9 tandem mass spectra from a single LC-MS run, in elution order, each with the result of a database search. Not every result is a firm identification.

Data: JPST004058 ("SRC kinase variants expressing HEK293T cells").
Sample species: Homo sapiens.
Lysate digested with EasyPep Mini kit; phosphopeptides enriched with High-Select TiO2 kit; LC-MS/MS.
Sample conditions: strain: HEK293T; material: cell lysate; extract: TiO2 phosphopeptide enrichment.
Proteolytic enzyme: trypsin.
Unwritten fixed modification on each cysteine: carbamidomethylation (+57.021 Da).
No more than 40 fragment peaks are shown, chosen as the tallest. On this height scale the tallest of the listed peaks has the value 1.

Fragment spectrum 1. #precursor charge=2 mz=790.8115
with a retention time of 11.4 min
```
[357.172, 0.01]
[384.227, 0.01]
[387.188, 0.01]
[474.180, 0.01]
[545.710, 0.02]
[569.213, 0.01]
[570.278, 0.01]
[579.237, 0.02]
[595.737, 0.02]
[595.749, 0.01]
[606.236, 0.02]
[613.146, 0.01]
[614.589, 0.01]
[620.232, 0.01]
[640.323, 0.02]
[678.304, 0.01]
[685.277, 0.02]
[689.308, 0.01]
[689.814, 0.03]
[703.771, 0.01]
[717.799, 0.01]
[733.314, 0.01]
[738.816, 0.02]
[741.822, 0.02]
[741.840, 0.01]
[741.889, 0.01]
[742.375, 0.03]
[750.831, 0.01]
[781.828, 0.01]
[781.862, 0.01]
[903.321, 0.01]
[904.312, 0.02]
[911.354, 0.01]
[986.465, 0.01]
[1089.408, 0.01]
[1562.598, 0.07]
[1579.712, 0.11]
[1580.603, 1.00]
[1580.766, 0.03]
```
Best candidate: SSSETSVHCTSY[Phospho]R (prob. 70%); or SSSETSVHCTS[Phospho]YR (prob. 15%); or SSSETSVHCT[Phospho]SYR (prob. 10%)
Peak annotations, assuming the first:
```
[357.172, 0.01] [?]
[384.227, 0.01] [?]
[387.188, 0.01] [?]
[474.180, 0.01] [b5-H2O]
[545.710, 0.02] [?]
[569.213, 0.01] [?]
[570.278, 0.01] [?]
[579.237, 0.02] [?]
[595.737, 0.02] [y9++]
[595.749, 0.01] [?]
[606.236, 0.02] [y4]
[613.146, 0.01] [?]
[614.589, 0.01] [?]
[620.232, 0.01] [?]
[640.323, 0.02] [?]
[678.304, 0.01] [b7]
[685.277, 0.02] [?]
[689.308, 0.01] [?]
[689.814, 0.03] [?]
[703.771, 0.01] [y11++]
[717.799, 0.01] [?]
[733.314, 0.01] [?]
[738.816, 0.02] [?]
[741.822, 0.02] [p-H3PO4++]
[741.840, 0.01] [?]
[741.889, 0.01] [?]
[742.375, 0.03] [?]
[750.831, 0.01] [?]
[781.828, 0.01] [?]
[781.862, 0.01] [?]
[903.321, 0.01] [y6]
[904.312, 0.02] [?]
[911.354, 0.01] [?]
[986.465, 0.01] [?]
[1089.408, 0.01] [y8]
[1562.598, 0.07] [?]
[1579.712, 0.11] [?]
[1580.603, 1.00] [p]
[1580.766, 0.03] [?]
```

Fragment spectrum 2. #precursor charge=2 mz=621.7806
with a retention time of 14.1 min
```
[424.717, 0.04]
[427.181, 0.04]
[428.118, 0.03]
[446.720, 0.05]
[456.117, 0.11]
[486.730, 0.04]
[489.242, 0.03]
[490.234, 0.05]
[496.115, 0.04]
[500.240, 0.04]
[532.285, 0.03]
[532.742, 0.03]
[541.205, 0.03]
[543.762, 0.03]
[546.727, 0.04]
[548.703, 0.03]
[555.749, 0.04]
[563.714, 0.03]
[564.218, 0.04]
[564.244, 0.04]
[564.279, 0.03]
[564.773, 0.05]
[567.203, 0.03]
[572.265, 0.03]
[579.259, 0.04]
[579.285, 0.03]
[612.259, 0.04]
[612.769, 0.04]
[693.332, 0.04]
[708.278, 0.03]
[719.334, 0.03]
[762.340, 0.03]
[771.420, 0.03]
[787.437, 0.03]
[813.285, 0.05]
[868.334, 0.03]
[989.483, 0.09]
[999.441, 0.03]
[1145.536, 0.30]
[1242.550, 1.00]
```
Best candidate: PDY[Phospho]LGADQRK (prob. 60%)
Peak annotations:
```
[424.717, 0.04] [?]
[427.181, 0.04] [?]
[428.118, 0.03] [a3]
[446.720, 0.05] [?]
[456.117, 0.11] [b3]
[486.730, 0.04] [?]
[489.242, 0.03] [?]
[490.234, 0.05] [?]
[496.115, 0.04] [?]
[500.240, 0.04] [?]
[532.285, 0.03] [?]
[532.742, 0.03] [?]
[541.205, 0.03] [?]
[543.762, 0.03] [?]
[546.727, 0.04] [?]
[548.703, 0.03] [?]
[555.749, 0.04] [?]
[563.714, 0.03] [?]
[564.218, 0.04] [?]
[564.244, 0.04] [y9-H2O++]
[564.279, 0.03] [?]
[564.773, 0.05] [?]
[567.203, 0.03] [?]
[572.265, 0.03] [?]
[579.259, 0.04] [?]
[579.285, 0.03] [?]
[612.259, 0.04] [?]
[612.769, 0.04] [p-H2O++]
[693.332, 0.04] [?]
[708.278, 0.03] [?]
[719.334, 0.03] [?]
[762.340, 0.03] [?]
[771.420, 0.03] [?]
[787.437, 0.03] [y7]
[813.285, 0.05] [?]
[868.334, 0.03] [?]
[989.483, 0.09] [?]
[999.441, 0.03] [?]
[1145.536, 0.30] [?]
[1242.550, 1.00] [p]
```

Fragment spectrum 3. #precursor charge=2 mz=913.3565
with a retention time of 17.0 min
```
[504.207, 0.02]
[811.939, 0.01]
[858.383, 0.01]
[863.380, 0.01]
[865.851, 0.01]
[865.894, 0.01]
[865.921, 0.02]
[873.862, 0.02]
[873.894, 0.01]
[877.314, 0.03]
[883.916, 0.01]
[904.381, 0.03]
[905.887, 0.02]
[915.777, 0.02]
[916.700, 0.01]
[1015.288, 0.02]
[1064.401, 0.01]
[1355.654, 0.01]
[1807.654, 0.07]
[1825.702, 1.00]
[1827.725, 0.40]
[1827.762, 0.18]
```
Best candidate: STWEEEDSGY[Phospho]GSSRR (prob. 20%); or STWEEEDSGYGSS[Phospho]RR (prob. 15%); or STWEEEDSGYGS[Phospho]SRR (prob. 15%); or STWEEEDS[Phospho]GYGSSRR (prob. 5%)
Peak annotations, assuming the first:
```
[504.207, 0.02] [b4]
[811.939, 0.01] [?]
[858.383, 0.01] [?]
[863.380, 0.01] [?]
[865.851, 0.01] [?]
[865.894, 0.01] [?]
[865.921, 0.02] [?]
[873.862, 0.02] [?]
[873.894, 0.01] [?]
[877.314, 0.03] [b7]
[883.916, 0.01] [?]
[904.381, 0.03] [?]
[905.887, 0.02] [?]
[915.777, 0.02] [?]
[916.700, 0.01] [?]
[1015.288, 0.02] [?]
[1064.401, 0.01] [y9]
[1355.654, 0.01] [?]
[1807.654, 0.07] [?]
[1825.702, 1.00] [p]
[1827.725, 0.40] [?]
[1827.762, 0.18] [?]
```

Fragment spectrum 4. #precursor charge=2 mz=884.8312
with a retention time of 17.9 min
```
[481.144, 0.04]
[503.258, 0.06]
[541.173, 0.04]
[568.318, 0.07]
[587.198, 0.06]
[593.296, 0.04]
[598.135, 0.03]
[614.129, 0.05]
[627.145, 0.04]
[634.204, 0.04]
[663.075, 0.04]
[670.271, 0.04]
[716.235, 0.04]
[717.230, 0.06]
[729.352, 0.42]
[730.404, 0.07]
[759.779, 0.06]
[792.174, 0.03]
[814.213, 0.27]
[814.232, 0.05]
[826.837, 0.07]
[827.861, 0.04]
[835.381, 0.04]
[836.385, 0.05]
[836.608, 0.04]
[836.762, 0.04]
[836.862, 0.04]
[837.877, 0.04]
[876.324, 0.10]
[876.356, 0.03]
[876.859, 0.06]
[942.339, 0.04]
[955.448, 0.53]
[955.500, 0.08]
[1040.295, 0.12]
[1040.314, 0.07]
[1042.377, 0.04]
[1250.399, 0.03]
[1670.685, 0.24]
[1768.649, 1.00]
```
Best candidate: AEDS[Phospho]DSEPEPEDNVR (prob. 50%); or AEDSDS[Phospho]EPEPEDNVR (prob. 40%)
Peak annotations, assuming the first:
```
[481.144, 0.04] [?]
[503.258, 0.06] [y4]
[541.173, 0.04] [?]
[568.318, 0.07] [?]
[587.198, 0.06] [b6-H3PO4]
[593.296, 0.04] [?]
[598.135, 0.03] [b5]
[614.129, 0.05] [?]
[627.145, 0.04] [?]
[634.204, 0.04] [?]
[663.075, 0.04] [?]
[670.271, 0.04] [?]
[716.235, 0.04] [b7-H3PO4]
[717.230, 0.06] [?]
[729.352, 0.42] [y6]
[730.404, 0.07] [?]
[759.779, 0.06] [?]
[792.174, 0.03] [?]
[814.213, 0.27] [b7]
[814.232, 0.05] [?]
[826.837, 0.07] [?]
[827.861, 0.04] [?]
[835.381, 0.04] [?]
[836.385, 0.05] [?]
[836.608, 0.04] [?]
[836.762, 0.04] [?]
[836.862, 0.04] [?]
[837.877, 0.04] [?]
[876.324, 0.10] [p-NH3++]
[876.356, 0.03] [?]
[876.859, 0.06] [?]
[942.339, 0.04] [b9-H3PO4]
[955.448, 0.53] [y8]
[955.500, 0.08] [?]
[1040.295, 0.12] [?]
[1040.314, 0.07] [b9]
[1042.377, 0.04] [?]
[1250.399, 0.03] [?]
[1670.685, 0.24] [?]
[1768.649, 1.00] [p]
```

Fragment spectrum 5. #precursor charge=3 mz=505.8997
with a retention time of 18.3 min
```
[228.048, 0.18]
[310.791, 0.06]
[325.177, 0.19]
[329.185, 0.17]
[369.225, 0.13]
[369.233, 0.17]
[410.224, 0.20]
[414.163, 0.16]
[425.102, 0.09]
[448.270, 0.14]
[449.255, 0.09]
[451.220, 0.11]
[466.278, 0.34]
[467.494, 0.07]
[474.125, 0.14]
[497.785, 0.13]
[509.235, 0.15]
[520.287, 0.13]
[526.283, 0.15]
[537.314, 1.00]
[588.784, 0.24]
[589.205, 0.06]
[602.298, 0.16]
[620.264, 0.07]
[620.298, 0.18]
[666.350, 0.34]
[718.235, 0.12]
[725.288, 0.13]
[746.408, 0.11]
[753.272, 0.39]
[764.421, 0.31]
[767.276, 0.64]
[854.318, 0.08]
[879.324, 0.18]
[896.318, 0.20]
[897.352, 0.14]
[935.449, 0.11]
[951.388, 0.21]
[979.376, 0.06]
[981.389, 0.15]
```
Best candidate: LQSS[Phospho]QEPEAPPPR (prob. 70%); or LQS[Phospho]SQEPEAPPPR (prob. 30%)
Peak annotations, assuming the first:
```
[228.048, 0.18] [?]
[310.791, 0.06] [?]
[325.177, 0.19] [?]
[329.185, 0.17] [b3]
[369.225, 0.13] [y3]
[369.233, 0.17] [?]
[410.224, 0.20] [?]
[414.163, 0.16] [?]
[425.102, 0.09] [?]
[448.270, 0.14] [y4-H2O]
[449.255, 0.09] [y4-NH3]
[451.220, 0.11] [?]
[466.278, 0.34] [y4]
[467.494, 0.07] [?]
[474.125, 0.14] [?]
[497.785, 0.13] [?]
[509.235, 0.15] [?]
[520.287, 0.13] [y5-NH3]
[526.283, 0.15] [?]
[537.314, 1.00] [y5]
[588.784, 0.24] [y11-H3PO4++]
[589.205, 0.06] [?]
[602.298, 0.16] [?]
[620.264, 0.07] [?]
[620.298, 0.18] [?]
[666.350, 0.34] [y6]
[718.235, 0.12] [?]
[725.288, 0.13] [a6]
[746.408, 0.11] [?]
[753.272, 0.39] [b6]
[764.421, 0.31] [?]
[767.276, 0.64] [?]
[854.318, 0.08] [?]
[879.324, 0.18] [?]
[896.318, 0.20] [?]
[897.352, 0.14] [?]
[935.449, 0.11] [?]
[951.388, 0.21] [a8]
[979.376, 0.06] [b8]
[981.389, 0.15] [?]
```

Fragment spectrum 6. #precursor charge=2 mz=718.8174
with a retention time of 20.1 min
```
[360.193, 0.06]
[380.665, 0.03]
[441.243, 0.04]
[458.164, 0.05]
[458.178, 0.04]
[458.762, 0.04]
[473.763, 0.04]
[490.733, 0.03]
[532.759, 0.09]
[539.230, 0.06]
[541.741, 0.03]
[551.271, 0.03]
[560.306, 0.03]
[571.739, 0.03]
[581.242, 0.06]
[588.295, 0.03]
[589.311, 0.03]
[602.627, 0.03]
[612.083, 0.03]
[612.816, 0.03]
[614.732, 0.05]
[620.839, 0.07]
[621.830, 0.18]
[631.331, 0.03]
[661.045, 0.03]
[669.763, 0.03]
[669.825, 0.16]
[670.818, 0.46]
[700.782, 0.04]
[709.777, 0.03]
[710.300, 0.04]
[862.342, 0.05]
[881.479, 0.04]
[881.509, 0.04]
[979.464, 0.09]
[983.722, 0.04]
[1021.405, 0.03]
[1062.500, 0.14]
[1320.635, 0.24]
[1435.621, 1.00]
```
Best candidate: YIT[Phospho]PESS[Phospho]PVRK (prob. 70%); or YIT[Phospho]PES[Phospho]SPVRK (prob. 20%)
Peak annotations, assuming the first:
```
[360.193, 0.06] [b3-H3PO4]
[380.665, 0.03] [?]
[441.243, 0.04] [y8-H3PO4++]
[458.164, 0.05] [b3]
[458.178, 0.04] [?]
[458.762, 0.04] [?]
[473.763, 0.04] [?]
[490.733, 0.03] [?]
[532.759, 0.09] [?]
[539.230, 0.06] [?]
[541.741, 0.03] [?]
[551.271, 0.03] [?]
[560.306, 0.03] [?]
[571.739, 0.03] [y9-H2O++]
[581.242, 0.06] [?]
[588.295, 0.03] [y10-H3PO4++]
[589.311, 0.03] [?]
[602.627, 0.03] [?]
[612.083, 0.03] [?]
[612.816, 0.03] [?]
[614.732, 0.05] [?]
[620.839, 0.07] [?]
[621.830, 0.18] [?]
[631.331, 0.03] [?]
[661.045, 0.03] [?]
[669.763, 0.03] [?]
[669.825, 0.16] [p-H3PO4++]
[670.818, 0.46] [?]
[700.782, 0.04] [?]
[709.777, 0.03] [?]
[710.300, 0.04] [p-NH3++]
[862.342, 0.05] [?]
[881.479, 0.04] [y8-H3PO4]
[881.509, 0.04] [?]
[979.464, 0.09] [y8]
[983.722, 0.04] [?]
[1021.405, 0.03] [?]
[1062.500, 0.14] [y9-H3PO4]
[1320.635, 0.24] [?]
[1435.621, 1.00] [?]
```

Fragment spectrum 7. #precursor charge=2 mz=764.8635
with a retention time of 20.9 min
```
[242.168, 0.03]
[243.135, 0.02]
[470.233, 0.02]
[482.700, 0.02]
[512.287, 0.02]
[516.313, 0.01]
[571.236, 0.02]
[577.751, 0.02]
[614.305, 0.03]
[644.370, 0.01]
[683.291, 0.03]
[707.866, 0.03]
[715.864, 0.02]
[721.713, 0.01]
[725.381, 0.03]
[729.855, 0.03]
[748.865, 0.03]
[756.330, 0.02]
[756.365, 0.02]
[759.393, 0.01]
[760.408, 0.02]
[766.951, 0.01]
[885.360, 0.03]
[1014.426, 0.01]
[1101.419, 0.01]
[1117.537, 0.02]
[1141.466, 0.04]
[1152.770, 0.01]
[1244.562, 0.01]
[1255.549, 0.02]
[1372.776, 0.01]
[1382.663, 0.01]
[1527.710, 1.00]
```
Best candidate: RQEY[Phospho]LDQQLQK (prob. 90%)
Chemical formula: C62H102N19O24P
Mass error: +2.7 ppm
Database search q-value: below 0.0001
Order not fixed by the main ion series: R1-Q2, E3-L5, L9-K11
Peak annotations:
```
[242.168, 0.03] [?]
[243.135, 0.02] [?]
[470.233, 0.02] [?]
[482.700, 0.02] [?]
[512.287, 0.02] [?]
[516.313, 0.01] [y4]
[571.236, 0.02] [b8++]
[577.751, 0.02] [?]
[614.305, 0.03] [?]
[644.370, 0.01] [y5]
[683.291, 0.03] [b10-NH3++]
[707.866, 0.03] [?]
[715.864, 0.02] [p-H3PO4++]
[721.713, 0.01] [?]
[725.381, 0.03] [?]
[729.855, 0.03] [?]
[748.865, 0.03] [?]
[756.330, 0.02] [?]
[756.365, 0.02] [?]
[759.393, 0.01] [y6]
[760.408, 0.02] [?]
[766.951, 0.01] [?]
[885.360, 0.03] [b6]
[1014.426, 0.01] [?]
[1101.419, 0.01] [?]
[1117.537, 0.02] [?]
[1141.466, 0.04] [b8]
[1152.770, 0.01] [?]
[1244.562, 0.01] [y9]
[1255.549, 0.02] [?]
[1372.776, 0.01] [?]
[1382.663, 0.01] [?]
[1527.710, 1.00] [?]
```

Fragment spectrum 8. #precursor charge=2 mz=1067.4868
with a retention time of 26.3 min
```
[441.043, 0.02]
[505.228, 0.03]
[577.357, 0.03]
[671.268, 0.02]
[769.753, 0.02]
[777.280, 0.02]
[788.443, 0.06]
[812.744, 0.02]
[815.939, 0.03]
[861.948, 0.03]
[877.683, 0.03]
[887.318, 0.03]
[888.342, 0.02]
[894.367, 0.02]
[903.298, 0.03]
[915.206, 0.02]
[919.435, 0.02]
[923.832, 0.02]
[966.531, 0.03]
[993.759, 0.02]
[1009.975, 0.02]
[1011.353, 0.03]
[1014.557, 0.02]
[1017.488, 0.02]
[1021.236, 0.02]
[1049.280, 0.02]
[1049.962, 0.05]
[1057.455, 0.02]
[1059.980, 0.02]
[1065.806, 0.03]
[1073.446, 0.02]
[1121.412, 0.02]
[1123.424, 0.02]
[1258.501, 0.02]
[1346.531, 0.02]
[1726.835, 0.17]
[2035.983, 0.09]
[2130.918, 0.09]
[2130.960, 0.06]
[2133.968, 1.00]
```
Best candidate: DYEPPS[Phospho]PSPAPGAPPPPPQR (prob. 45%); or DYEPPSPS[Phospho]PAPGAPPPPPQR (prob. 40%)
Peak annotations, assuming the first:
```
[441.043, 0.02] [?]
[505.228, 0.03] [?]
[577.357, 0.03] [?]
[671.268, 0.02] [b6-H3PO4]
[769.753, 0.02] [?]
[777.280, 0.02] [?]
[788.443, 0.06] [y7]
[812.744, 0.02] [?]
[815.939, 0.03] [?]
[861.948, 0.03] [?]
[877.683, 0.03] [?]
[887.318, 0.03] [?]
[888.342, 0.02] [?]
[894.367, 0.02] [?]
[903.298, 0.03] [?]
[915.206, 0.02] [?]
[919.435, 0.02] [y18-H2O++]
[923.832, 0.02] [?]
[966.531, 0.03] [?]
[993.759, 0.02] [?]
[1009.975, 0.02] [y19++]
[1011.353, 0.03] [?]
[1014.557, 0.02] [?]
[1017.488, 0.02] [?]
[1021.236, 0.02] [?]
[1049.280, 0.02] [?]
[1049.962, 0.05] [?]
[1057.455, 0.02] [?]
[1059.980, 0.02] [?]
[1065.806, 0.03] [?]
[1073.446, 0.02] [?]
[1121.412, 0.02] [b10]
[1123.424, 0.02] [?]
[1258.501, 0.02] [?]
[1346.531, 0.02] [b13]
[1726.835, 0.17] [y17]
[2035.983, 0.09] [?]
[2130.918, 0.09] [?]
[2130.960, 0.06] [?]
[2133.968, 1.00] [p]
```

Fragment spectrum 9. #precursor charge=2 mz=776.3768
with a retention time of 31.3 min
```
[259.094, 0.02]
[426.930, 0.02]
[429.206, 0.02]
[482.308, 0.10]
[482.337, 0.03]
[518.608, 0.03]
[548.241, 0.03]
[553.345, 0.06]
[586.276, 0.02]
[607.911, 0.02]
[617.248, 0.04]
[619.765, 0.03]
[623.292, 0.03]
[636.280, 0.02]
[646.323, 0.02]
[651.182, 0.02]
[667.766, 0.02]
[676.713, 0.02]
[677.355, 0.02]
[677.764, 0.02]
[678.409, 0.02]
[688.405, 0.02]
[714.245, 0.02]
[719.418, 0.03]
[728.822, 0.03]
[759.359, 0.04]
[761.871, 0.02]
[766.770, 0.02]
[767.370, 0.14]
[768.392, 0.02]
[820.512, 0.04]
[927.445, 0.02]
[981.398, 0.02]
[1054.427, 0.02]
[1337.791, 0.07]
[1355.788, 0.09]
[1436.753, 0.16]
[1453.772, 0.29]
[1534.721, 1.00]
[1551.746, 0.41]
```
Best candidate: QRS[Phospho]LS[Phospho]PVAAPPLR (prob. 90%)
Chemical formula: C61H108N20O23P2
Mass error: +1.2 ppm
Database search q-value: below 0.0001
Order not fixed by the main ion series: Q1-S5, P6-A8, P10-R13
Peak annotations:
```
[259.094, 0.02] [?]
[426.930, 0.02] [?]
[429.206, 0.02] [?]
[482.308, 0.10] [y4]
[482.337, 0.03] [?]
[518.608, 0.03] [?]
[548.241, 0.03] [?]
[553.345, 0.06] [y5]
[586.276, 0.02] [?]
[607.911, 0.02] [?]
[617.248, 0.04] [?]
[619.765, 0.03] [?]
[623.292, 0.03] [?]
[636.280, 0.02] [?]
[646.323, 0.02] [?]
[651.182, 0.02] [?]
[667.766, 0.02] [?]
[676.713, 0.02] [?]
[677.355, 0.02] [?]
[677.764, 0.02] [?]
[678.409, 0.02] [?]
[688.405, 0.02] [?]
[714.245, 0.02] [b5-H2O]
[719.418, 0.03] [?]
[728.822, 0.03] [?]
[759.359, 0.04] [?]
[761.871, 0.02] [?]
[766.770, 0.02] [?]
[767.370, 0.14] [p-H2O++]
[768.392, 0.02] [?]
[820.512, 0.04] [y8]
[927.445, 0.02] [?]
[981.398, 0.02] [b8-H2O]
[1054.427, 0.02] [?]
[1337.791, 0.07] [?]
[1355.788, 0.09] [?]
[1436.753, 0.16] [?]
[1453.772, 0.29] [?]
[1534.721, 1.00] [?]
[1551.746, 0.41] [p]
```